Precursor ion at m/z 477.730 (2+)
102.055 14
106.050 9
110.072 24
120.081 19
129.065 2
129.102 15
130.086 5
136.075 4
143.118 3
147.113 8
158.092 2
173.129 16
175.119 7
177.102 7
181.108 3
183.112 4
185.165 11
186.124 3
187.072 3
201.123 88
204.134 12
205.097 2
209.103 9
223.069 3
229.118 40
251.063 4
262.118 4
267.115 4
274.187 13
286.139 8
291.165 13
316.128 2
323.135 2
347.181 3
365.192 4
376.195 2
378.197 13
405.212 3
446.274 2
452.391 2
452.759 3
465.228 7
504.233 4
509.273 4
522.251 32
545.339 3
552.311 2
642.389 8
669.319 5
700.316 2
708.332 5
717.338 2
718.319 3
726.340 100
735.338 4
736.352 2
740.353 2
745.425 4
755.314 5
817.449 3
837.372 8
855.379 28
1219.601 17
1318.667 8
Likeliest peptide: VEGFGSSSGK
Estimated probability: 99%
Molecular formula: C40H63N11O16
Intensity explained: 67%
Protein match: Peptidyl-prolyl cis-trans isomerase (ppiaa, A0A8M1PHT1)
Location: 142-151
Protein's organism: Danio rerio
Order not fixed by the main ion series: none
Annotated peaks:
- y8, 726.340
- a2, 201.123
- b2, 229.118
- y6, 522.251
- y9, 855.379
- imm F, 120.081
- y1-H2O, 129.102
- imm E, 102.055
- y4, 378.197
- y3, 291.165
- y2, 204.134
- y9-H2O, 837.372
- b3, 286.139
- y1, 147.113
- int(GF-CO), 177.102
- y5, 465.228
- y7, 669.319
- y1-NH3, 130.086
- y8-H2O, 708.332
- int(GFG), 262.118
- y2-H2O, 186.124
- int(EG), 187.072
- int(GF), 205.097

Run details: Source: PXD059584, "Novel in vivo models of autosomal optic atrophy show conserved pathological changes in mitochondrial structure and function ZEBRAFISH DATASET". Source species: Danio rerio. The study tests how loss of Opa1, the gene behind autosomal optic atrophy, affects mitochondrial proteins in vivo, using zebrafish opa1 crispant larvae. Heads of opa1 crispant and buffer-injected control larvae at about 123 hours post fertilisation were compared by label-free proteomics. Sample details: material: larval heads. Cleaved with trypsin. MS/MS acquired on Q Exactive. Multiply charged fragments may be listed at their singly charged m/z, since the data were charge-deconvoluted.